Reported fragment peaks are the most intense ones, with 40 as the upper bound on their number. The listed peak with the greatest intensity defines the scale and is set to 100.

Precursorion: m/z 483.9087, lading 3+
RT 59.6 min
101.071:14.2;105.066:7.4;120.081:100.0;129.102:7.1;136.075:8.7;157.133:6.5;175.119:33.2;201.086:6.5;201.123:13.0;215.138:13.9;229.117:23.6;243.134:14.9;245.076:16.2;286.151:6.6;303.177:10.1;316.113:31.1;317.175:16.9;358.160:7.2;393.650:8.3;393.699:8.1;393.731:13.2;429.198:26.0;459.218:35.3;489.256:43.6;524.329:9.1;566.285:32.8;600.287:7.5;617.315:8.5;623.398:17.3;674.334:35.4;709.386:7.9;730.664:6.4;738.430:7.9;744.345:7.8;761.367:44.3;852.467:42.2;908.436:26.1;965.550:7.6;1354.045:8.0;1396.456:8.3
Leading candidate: LDEAIFSGQWQR, 0.99
Modifications: none; Calculated monoisotopic mass: 1448.7048 Da; Error: -0.4 ppm; Neutral mass: 1448.704 Da; Order taken from the database: L1-D2
Marked peaks:
m/z 101.071: immonium Q
m/z 120.081: immonium F
m/z 175.119: y1
m/z 201.086: internal EA
m/z 201.123: a2
m/z 229.117: b2
m/z 245.076: internal DE
m/z 286.151: y2-NH3
m/z 303.177: y2
m/z 316.113: internal DEA
m/z 358.160: b3
m/z 429.198: b4
m/z 489.256: y3
m/z 600.287: y4-NH3
m/z 617.315: y4
m/z 674.334: y5
m/z 744.345: y6-NH3
m/z 761.367: y6
m/z 908.436: y7
Probably mixed in: GAIEIINDVHLVR/3 at m/z 483.61, with y4 524.329, y5 623.398, y7 852.467, y8 965.550

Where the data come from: Species: Schistosoma mansoni. Conditions of this sample: material: esophageal fragment of adult worm; time: adult, 45 days after mouse infection. Protease used: trypsin. Data were collected on Q Exactive HF.